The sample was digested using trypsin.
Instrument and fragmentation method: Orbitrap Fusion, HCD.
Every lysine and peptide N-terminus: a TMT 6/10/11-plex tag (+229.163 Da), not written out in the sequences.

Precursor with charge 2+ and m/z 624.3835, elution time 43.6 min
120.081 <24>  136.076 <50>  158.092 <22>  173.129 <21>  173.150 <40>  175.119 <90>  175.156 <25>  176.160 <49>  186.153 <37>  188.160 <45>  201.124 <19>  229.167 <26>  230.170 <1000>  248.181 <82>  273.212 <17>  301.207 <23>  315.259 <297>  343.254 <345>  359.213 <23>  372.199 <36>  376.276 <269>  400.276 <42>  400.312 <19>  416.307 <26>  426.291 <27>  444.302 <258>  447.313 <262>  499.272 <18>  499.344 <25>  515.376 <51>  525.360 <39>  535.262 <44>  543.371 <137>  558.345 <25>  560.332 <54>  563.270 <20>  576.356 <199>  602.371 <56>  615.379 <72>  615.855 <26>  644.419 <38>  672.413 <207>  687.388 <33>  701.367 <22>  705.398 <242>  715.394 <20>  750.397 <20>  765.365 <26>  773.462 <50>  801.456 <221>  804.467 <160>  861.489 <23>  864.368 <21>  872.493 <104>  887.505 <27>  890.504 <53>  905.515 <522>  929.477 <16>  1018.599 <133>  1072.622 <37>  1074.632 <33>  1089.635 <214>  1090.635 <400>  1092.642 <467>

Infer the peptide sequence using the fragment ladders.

A precursor at m/z 624.3835 with charge 2+ means a neutral mass of 1246.752 Da.

With water plus a proton (19.018) as the starting point, the y ladder from the C-terminus reads:
y1 376.276: +357.258 = K(+229.16)
y2 447.313: +71.037 = A
y3 576.356: +129.043 = E
y4 705.398: +129.042 = E
y5 804.467: +99.069 = V
y6 905.515: +101.048 = T
Intact peptide (MH+) less the final y ion: 342.24 = L/I with the terminal +229.16

In the b series, reading runs from the N-terminus and begins at a proton (1.007):
b1 343.254: +342.247 = L/I with the terminal +229.16
b2 444.302: +101.048 = T
b3 543.371: +99.069 = V
b4 672.413: +129.042 = E
b5 801.456: +129.043 = E
b6 872.493: +71.037 = A
Going from the last b ion to the whole peptide (MH+ minus water): 357.26 = K(+229.16)

The peptide that matches is ITVEEAK, with a calculated mass of 1246.754 Da. Caveat: nothing in these steps tells L from I.

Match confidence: very strong, 99%
Peaks accounted for: 173.129 [internal TV-CO], 201.124 [internal TV], 230.170 [tag ion], 315.259 [a1], 343.254 [b1], 376.276 [y1], 416.307 [a2], 426.291 [b2-H2O], 444.302 [b2], 447.313 [y2], 515.376 [a3], 525.360 [b3-H2O], 543.371 [b3], 558.345 [y3-H2O], 576.356 [y3], 615.379 [prec-H2O++], 644.419 [a4], 672.413 [b4], 687.388 [y4-H2O], 705.398 [y4], 773.462 [a5], 801.456 [b5], 804.467 [y5], 872.493 [b6], 887.505 [y6-H2O], 905.515 [y6]